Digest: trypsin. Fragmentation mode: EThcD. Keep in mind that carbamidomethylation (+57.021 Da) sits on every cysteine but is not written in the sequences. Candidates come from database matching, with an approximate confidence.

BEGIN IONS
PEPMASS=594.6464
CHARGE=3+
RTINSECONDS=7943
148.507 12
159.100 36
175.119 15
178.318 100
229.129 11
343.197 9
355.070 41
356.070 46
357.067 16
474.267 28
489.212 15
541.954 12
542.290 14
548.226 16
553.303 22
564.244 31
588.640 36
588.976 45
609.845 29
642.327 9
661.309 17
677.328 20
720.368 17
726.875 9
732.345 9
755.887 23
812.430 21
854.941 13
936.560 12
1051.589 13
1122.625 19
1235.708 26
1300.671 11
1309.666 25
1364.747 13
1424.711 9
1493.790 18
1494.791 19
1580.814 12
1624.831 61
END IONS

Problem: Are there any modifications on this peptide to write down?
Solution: No modifications to list.

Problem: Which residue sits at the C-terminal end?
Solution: Arginine, i.e. R.

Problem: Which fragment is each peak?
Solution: y1 +R 175.119; y4 +EEM 564.244; y5 +L 677.328; y12^2 720.368; y13^2 +A 755.887; y14^2 +L 812.430; y14^3 541.954; z1 +R 159.100; z4 +EEM 548.226; z5 +L 661.309; z6 +A 732.345; z11 1309.666; z15^2 854.941; b4 343.197; b11^2 553.303; b12^2 +L 609.845; c5 474.267; c9 936.560; c10 +D 1051.589; c11 +A 1122.625; c12 +L 1235.708; c13 +E 1364.747; c14 +E 1493.790; c15 +M 1624.831; z12+1 1424.711; p-18^3 588.640; y14^3+i 542.290; p-18^3+i 588.976; c14+i 1494.791

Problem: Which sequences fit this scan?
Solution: GTLANLLVHDALEEMR [confident]